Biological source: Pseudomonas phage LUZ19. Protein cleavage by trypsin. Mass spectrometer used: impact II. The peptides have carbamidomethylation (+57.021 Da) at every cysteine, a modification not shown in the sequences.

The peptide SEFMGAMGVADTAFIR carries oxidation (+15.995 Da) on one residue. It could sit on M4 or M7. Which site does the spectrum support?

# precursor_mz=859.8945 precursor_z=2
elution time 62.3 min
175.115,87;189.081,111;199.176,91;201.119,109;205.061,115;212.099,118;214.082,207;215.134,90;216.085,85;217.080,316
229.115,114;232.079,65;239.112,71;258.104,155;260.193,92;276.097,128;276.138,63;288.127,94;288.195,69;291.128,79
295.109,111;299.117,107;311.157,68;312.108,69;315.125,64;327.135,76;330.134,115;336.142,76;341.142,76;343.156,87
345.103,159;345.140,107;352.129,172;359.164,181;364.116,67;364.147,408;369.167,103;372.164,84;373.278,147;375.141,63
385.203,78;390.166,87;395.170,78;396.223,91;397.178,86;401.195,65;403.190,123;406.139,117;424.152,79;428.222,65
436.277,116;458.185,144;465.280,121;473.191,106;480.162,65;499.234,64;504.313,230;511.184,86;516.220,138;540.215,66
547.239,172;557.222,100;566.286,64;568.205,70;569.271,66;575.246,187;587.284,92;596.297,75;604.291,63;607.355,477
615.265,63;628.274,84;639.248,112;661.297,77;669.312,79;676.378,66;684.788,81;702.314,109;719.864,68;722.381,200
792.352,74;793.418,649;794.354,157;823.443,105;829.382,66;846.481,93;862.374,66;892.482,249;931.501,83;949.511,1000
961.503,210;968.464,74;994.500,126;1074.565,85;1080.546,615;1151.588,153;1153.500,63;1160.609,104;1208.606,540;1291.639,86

The site is M4, that is, SEFM(+15.99)GAMGVADTAFIR. Looking at y10 at 1080.546, y11 at 1151.588 and y12 at 1208.606, the match is with M4, not with M7.

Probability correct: 0.99
Assigned peaks:
  607.355 y5
  722.381 y6
  793.418 y7
  892.482 y8
  949.511 y9
  1080.546 y10
  1151.588 y11
  1208.606 y12
  217.080 b2
  364.147 b3
  511.184 b4
  568.205 b5
  639.248 b6
  931.501 y9-H2O
  596.297 y12-NH3²⁺
  1291.639 y13-CH4SO
  669.312 y13-H2O²⁺
  575.246 b6-CH4SO
  862.374 b9-CH4SO
  352.129 int. FM(+15.99)G
  406.139 int. EFM(+15.99)-H2O
  424.152 int. EFM(+15.99)